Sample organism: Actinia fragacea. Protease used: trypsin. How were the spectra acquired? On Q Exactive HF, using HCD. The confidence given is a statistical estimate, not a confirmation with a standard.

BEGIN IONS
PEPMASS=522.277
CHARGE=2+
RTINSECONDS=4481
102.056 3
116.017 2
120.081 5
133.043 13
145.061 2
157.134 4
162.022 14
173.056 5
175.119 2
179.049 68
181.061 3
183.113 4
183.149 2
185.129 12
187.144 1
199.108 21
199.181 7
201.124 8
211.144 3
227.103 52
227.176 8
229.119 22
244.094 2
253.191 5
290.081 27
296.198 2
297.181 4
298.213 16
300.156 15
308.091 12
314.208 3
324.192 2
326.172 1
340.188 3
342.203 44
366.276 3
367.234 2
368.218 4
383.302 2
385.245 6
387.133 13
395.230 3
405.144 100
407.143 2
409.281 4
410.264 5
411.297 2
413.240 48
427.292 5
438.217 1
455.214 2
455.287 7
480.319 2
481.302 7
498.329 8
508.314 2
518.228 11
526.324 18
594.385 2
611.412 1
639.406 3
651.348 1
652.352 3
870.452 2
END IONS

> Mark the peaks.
{"y1 +C(cam)": 179.049, "y2 +E": 308.091, "y3 +P": 405.144, "y4 +L": 518.228, "b2 +LD": 229.119, "b3 +L": 342.203, "b4 +I": 455.287, "b5 +A": 526.324, "b6 +L": 639.406, "y2-H2O": 290.081, "y3-H2O": 387.133, "b3-H2O": 324.192, "b5-H2O": 508.314, "a2": 201.124, "a3": 314.208, "a4": 427.292, "a5": 498.329, "a6": 611.412, "int(IA-CO)": 157.134, "int(LP-CO)": 183.149, "int(IA)": 185.129, "int(PE-CO)": 199.108, "int(LI-CO)": 199.181, "int(LP)": 211.144, "int(PE)": 227.103, "int(LI)": 227.176, "int(LIA)": 298.213, "int(LPE)": 340.188, "int(LIAL)": 411.297, "int(DLIA)": 413.240, "E immonium": 102.056, "C(cam) immonium": 133.043}

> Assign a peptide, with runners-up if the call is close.
LDLIALPEC(cam) 99%